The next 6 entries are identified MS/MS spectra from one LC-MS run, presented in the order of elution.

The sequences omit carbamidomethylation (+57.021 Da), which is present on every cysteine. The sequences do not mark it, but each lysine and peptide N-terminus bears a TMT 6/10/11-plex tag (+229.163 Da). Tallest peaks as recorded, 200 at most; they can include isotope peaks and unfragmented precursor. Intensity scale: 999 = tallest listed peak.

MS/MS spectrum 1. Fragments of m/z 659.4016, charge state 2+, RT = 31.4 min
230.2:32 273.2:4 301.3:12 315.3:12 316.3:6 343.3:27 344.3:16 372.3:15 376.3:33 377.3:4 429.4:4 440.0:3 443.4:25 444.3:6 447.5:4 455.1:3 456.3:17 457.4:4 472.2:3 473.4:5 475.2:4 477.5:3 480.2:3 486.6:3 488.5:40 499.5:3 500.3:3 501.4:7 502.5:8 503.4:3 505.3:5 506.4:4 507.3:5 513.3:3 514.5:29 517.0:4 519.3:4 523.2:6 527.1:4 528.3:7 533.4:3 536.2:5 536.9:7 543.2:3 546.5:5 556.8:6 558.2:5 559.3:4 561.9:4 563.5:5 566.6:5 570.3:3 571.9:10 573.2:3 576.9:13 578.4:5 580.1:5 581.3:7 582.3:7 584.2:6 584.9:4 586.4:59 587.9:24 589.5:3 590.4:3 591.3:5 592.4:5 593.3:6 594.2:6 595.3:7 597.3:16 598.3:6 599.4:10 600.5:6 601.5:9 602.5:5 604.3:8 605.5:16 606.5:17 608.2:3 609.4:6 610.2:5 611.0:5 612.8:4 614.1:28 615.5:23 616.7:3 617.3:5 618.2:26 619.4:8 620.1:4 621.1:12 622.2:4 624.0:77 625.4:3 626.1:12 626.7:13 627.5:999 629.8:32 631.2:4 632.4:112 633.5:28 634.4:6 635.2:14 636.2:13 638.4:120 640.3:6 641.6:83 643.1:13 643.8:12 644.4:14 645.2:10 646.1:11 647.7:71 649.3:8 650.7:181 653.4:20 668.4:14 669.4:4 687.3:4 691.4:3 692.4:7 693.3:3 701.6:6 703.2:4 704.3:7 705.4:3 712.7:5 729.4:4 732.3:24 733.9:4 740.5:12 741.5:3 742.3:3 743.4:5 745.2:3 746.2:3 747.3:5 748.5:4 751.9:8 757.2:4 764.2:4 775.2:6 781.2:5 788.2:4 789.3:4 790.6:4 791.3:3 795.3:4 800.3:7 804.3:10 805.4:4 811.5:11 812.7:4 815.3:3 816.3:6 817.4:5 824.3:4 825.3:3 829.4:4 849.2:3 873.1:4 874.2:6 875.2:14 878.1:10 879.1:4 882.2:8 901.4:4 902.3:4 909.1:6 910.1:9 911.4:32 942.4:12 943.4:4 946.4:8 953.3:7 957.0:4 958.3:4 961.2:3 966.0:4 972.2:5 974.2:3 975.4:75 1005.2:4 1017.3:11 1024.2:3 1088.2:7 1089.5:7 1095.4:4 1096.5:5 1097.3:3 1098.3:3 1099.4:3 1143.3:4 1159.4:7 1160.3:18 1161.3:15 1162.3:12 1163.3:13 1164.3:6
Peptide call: AAAAM(ox)APIK (90%)
Modifications: oxidation on M5
Molecular formula: C53[13C]8H106N12[15N]2O15S
Precursor mass error: -0.4 ppm
Matched intensity: 11%
Source protein: Peroxiredoxin-5, mitochondrial (PRDX5, P30044)
Order not shown by the fragments: A1-A3, M5-A6, P7-I8
Marked peaks: y1 at 376.3, y1 13C at 377.3, b3 at 443.4, b3 13C at 444.3, b4 at 514.5, y3 at 586.4, precursor-H2O(2+) at 650.7, b6 at 732.3

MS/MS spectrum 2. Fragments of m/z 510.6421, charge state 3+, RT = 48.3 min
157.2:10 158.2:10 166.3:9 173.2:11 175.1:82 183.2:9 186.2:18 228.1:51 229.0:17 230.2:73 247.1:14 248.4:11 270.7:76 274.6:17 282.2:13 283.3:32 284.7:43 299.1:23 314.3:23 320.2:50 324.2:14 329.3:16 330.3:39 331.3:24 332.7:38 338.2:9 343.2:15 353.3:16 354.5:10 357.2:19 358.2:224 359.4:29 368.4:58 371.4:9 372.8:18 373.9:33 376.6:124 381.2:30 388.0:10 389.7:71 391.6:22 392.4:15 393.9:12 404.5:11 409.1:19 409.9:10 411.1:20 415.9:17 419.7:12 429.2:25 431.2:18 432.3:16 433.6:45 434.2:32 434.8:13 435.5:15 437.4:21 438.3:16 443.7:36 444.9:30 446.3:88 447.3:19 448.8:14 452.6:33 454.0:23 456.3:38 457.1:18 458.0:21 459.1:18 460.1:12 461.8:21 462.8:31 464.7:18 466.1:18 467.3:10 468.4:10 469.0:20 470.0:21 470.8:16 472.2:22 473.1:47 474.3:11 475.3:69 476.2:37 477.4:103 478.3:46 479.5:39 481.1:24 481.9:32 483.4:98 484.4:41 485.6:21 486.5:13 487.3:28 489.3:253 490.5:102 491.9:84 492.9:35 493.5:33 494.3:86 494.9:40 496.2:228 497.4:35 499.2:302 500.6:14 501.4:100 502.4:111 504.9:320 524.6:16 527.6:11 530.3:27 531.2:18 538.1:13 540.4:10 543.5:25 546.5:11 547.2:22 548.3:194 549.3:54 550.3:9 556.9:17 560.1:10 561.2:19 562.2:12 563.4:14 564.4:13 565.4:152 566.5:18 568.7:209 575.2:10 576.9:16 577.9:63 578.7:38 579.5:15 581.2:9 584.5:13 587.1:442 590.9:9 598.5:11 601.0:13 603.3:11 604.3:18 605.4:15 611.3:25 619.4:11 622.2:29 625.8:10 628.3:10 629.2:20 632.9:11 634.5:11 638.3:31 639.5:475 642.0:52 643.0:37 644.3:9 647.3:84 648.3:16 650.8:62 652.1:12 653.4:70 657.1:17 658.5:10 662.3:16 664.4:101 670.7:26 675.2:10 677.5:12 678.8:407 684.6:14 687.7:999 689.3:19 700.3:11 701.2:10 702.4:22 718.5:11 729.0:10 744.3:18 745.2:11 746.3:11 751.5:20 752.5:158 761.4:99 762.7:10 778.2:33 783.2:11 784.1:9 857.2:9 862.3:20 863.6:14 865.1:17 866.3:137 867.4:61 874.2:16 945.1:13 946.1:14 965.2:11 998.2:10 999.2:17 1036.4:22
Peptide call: QPLALNVAYRR (99%)
Modifications: only the fixed ones
Molecular formula: C66[13C]4H117N20[15N]O17
Precursor mass error: +0.3 ppm
Matched intensity: 35%
Source protein: Interleukin enhancer-binding factor 2 (ILF2, Q12905)
Order not shown by the fragments: P2-L3, Y9-R10
Marked peaks: y1 at 175.1, a1 at 330.3, y5(2+) at 332.7, b1 at 358.2, b5(2+) at 376.6, y7(2+) at 446.3, y3-NH3 at 477.4, y8(2+) at 481.9, b7(2+) at 483.4, y3 at 494.3, precursor-H2O(3+) at 504.9, y4-NH3 at 548.3, y4-NH3 13C at 549.3, y4 at 565.4, y4 13C at 566.5, y10(2+) at 587.1, b4 at 639.5, y5 at 664.4, b10(2+) at 678.8, b5 at 752.5, y6-NH3 at 761.4

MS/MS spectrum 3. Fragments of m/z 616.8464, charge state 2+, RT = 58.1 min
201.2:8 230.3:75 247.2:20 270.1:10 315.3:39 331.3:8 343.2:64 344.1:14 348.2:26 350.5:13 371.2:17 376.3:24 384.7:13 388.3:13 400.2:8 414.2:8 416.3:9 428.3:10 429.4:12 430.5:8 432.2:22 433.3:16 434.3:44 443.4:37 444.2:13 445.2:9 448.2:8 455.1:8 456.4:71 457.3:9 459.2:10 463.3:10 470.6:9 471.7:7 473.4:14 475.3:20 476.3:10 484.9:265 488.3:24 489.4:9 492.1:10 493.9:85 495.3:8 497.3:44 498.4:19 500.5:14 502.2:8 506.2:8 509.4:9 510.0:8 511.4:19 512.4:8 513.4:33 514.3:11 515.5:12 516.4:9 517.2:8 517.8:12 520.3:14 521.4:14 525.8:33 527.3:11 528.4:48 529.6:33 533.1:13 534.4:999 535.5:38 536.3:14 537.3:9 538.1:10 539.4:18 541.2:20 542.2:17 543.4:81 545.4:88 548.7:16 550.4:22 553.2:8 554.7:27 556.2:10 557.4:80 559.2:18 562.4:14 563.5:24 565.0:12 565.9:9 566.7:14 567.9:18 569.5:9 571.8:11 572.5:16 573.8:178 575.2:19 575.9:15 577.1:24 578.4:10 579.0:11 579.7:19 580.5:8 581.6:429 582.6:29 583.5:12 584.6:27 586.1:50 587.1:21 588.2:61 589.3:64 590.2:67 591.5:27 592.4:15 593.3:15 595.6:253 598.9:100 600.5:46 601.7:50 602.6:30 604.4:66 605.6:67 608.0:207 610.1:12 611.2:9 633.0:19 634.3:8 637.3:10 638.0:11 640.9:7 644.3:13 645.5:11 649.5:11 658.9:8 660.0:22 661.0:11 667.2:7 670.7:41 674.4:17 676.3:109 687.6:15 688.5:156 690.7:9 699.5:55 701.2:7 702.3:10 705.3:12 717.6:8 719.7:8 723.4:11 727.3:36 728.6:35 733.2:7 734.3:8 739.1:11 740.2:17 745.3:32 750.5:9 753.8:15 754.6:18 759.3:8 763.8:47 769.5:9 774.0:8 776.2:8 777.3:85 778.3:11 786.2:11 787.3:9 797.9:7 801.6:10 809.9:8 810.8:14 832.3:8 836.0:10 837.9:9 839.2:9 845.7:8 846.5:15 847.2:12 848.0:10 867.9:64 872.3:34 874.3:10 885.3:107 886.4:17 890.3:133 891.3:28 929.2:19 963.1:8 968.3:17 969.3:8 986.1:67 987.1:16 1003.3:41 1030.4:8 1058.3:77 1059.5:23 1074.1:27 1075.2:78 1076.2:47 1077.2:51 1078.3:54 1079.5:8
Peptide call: LLTMPSGER (99%)
Modifications: only the fixed ones
Molecular formula: C50[13C]4H94N13[15N]O16S
Precursor mass error: -1.2 ppm
Matched intensity: 14%
Source protein: Cytoplasmic dynein 2 heavy chain 1 (DYNC2H1, Q8NCM8)
Order not shown by the fragments: P5-R9
Marked peaks: a1 at 315.3, b2 at 456.4, b2 13C at 457.3, y5 at 545.4, b3 at 557.4, precursor-H2O(2+) at 608.0, y6 at 676.3, b4 at 688.5, y7 at 777.3, y7 13C at 778.3, y8 at 890.3, y8 13C at 891.3

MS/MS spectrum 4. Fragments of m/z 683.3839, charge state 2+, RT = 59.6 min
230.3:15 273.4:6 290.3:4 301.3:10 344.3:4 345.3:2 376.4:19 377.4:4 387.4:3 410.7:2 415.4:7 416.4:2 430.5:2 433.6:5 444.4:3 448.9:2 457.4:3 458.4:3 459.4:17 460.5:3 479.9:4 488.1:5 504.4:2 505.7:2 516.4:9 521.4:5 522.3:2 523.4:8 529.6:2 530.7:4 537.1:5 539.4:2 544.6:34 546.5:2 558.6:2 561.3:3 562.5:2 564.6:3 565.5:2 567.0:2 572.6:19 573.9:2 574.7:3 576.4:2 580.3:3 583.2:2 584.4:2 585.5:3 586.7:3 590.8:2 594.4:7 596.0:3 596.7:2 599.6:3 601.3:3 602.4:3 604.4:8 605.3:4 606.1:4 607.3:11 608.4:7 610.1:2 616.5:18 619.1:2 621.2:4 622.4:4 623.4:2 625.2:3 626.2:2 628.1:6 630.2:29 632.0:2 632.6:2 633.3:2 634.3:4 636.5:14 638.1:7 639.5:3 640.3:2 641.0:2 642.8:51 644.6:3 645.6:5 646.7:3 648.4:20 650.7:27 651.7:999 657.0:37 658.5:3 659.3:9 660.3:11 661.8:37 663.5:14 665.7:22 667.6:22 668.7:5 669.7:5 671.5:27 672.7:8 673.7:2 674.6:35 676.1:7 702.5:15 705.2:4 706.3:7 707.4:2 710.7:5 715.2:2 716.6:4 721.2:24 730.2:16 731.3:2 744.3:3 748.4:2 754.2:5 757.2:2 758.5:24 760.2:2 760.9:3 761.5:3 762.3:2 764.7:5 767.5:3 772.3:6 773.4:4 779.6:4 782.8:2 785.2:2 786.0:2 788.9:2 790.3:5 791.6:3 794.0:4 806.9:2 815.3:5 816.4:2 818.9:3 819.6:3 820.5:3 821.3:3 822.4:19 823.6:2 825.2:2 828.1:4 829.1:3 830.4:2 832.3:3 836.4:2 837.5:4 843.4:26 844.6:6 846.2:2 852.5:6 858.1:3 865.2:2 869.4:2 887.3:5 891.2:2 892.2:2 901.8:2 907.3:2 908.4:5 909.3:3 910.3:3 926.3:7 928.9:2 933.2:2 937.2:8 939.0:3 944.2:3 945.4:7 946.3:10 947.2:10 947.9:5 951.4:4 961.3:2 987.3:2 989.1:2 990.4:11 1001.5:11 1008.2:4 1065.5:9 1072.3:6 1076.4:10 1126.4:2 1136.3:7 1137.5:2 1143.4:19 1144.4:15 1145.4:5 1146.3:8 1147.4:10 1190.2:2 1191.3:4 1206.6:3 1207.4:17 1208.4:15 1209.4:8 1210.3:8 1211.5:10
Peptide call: ANEWLM(ox)K (90%)
Modifications: oxidation on M6
Molecular formula: C56[13C]8H102N12[15N]2O16S
Precursor mass error: +0.3 ppm
Matched intensity: 3%
Source protein: Myosin-14 (MYH14, Q7Z406)
Order not shown by the fragments: A1-L5, M6-K7
Marked peaks: precursor-H2O(2+) at 674.6, b5 at 843.4

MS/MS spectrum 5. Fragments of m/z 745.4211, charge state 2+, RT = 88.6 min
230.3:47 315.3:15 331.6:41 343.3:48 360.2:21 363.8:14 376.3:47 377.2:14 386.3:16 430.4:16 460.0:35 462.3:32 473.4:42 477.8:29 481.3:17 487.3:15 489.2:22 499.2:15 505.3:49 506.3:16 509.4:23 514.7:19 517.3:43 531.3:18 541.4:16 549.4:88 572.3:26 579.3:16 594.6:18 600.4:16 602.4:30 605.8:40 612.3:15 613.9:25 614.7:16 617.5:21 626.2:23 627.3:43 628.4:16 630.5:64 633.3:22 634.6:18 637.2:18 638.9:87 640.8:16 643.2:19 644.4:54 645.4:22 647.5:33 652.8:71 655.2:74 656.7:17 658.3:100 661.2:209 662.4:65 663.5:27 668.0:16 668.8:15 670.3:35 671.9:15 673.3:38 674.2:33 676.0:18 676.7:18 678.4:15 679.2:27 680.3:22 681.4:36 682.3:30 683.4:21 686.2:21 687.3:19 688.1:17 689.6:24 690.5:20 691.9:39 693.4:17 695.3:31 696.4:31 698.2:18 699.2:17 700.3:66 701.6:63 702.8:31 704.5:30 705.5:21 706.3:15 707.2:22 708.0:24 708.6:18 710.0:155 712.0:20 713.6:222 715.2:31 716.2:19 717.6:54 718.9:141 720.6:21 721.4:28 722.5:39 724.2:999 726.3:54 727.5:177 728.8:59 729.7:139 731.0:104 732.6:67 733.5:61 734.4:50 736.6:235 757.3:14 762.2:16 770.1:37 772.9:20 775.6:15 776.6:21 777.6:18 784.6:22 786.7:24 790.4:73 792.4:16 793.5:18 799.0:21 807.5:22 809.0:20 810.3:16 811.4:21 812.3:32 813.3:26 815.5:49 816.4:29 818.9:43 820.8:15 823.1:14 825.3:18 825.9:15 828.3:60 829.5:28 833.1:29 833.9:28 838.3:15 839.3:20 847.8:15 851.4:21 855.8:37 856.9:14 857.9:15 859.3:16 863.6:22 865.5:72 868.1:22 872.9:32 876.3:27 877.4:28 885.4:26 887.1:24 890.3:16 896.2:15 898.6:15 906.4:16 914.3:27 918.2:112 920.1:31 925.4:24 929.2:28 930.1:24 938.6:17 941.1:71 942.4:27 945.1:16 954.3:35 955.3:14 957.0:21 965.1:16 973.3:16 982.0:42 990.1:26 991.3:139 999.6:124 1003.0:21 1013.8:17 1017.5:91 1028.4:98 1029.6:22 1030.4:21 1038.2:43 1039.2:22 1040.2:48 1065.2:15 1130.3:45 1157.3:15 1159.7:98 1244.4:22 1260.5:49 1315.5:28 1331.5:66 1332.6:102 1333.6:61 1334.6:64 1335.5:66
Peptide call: TMSLQQVINAR (99%)
Modifications: only the fixed ones
Molecular formula: C60[13C]4H113N18[15N]O19S
Precursor mass error: -0.6 ppm
Matched intensity: 13%
Source protein: Unconventional myosin-Vb (MYO5B, Q9ULV0)
Order not shown by the fragments: L4-Q5, N9-R11
Marked peaks: y3 at 360.2, b2 at 462.3, y4 at 473.4, b3 at 549.4, y5 at 572.3, b4-H2O at 644.4, b4-H2O 13C at 645.4, y6 at 700.3, precursor-H2O(2+) at 736.6, b5 at 790.4, b7-H2O at 999.6, b7 at 1017.5, y9 at 1028.4, y9 13C at 1029.6, y10 at 1159.7

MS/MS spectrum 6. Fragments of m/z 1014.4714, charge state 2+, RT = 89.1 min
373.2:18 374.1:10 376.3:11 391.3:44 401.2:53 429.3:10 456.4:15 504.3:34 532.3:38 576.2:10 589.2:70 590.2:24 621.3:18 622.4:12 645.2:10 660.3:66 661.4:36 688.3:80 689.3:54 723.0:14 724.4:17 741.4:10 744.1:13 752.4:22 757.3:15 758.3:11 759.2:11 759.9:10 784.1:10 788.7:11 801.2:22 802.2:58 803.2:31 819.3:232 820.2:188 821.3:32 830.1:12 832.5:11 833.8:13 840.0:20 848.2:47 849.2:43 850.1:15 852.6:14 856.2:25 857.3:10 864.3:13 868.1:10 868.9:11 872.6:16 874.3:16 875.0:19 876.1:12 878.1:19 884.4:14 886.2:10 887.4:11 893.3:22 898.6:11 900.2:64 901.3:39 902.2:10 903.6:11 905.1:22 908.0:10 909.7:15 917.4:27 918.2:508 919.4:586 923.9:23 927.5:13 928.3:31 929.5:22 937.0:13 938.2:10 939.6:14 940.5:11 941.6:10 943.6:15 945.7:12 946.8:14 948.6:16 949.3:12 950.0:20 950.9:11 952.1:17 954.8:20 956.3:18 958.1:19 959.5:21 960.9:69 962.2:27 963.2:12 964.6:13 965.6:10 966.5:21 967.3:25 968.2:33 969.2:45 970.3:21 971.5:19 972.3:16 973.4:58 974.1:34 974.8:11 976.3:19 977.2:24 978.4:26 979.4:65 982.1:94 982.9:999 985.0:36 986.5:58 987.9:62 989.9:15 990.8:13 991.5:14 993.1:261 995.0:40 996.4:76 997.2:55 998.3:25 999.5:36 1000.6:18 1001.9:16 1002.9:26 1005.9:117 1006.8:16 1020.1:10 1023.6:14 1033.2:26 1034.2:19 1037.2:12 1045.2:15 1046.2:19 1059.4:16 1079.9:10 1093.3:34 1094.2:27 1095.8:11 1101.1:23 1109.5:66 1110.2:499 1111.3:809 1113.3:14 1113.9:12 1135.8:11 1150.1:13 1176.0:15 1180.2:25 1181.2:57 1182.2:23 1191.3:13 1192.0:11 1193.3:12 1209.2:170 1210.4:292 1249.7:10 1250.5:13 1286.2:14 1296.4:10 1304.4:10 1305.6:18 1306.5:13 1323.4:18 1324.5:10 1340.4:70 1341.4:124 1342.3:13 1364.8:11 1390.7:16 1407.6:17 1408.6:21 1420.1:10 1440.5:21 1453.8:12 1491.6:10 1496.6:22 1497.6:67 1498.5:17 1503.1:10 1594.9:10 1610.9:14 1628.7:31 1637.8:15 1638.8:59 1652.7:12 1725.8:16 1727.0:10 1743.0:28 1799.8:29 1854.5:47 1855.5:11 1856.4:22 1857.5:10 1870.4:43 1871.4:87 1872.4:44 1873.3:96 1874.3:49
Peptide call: GNMGVCFDVPTTESER (99%)
Modifications: only the fixed ones
Molecular formula: C81[13C]4H135N22[15N]O30S2
Precursor mass error: -0.4 ppm
Matched intensity: 24%
Source protein: ATP-dependent RNA helicase DDX50 (DDX50, Q9BQ39)
Order not shown by the fragments: G1-N2, P10-R16
Marked peaks: b2 at 401.2, a3 at 504.3, b3 at 532.3, b4 at 589.2, b4 13C at 590.2, a5 at 660.3, b5 at 688.3, y7-H2O at 801.2, y7-NH3 at 802.2, y7-NH3 13C at 803.2, y7 at 819.3, b6 at 848.2, y8-H2O at 900.2, y8 at 918.2, a7 at 967.3, b7-H2O at 977.2, b7-NH3 at 978.4, y9 at 1033.2, y9 13C at 1034.2, b8-NH3 at 1093.3, b8-NH3 13C at 1094.2, b8 at 1110.2, b9 at 1209.2, y11 at 1340.4, y13 at 1496.6

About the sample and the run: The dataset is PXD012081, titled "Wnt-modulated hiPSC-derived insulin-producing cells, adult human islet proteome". Source organism: Homo sapiens. Conditions of this sample: run type: fraction series; material: hiPSC-derived pancreatic endocrine cells and adult pancreatic islets (mixed in TMT pool); extract: basic pH reversed-phase peptide fraction. Protease for the digest: trypsin. These are CID spectra acquired on Orbitrap Fusion. The fragment scans are low resolution (about ±0.5 m/z).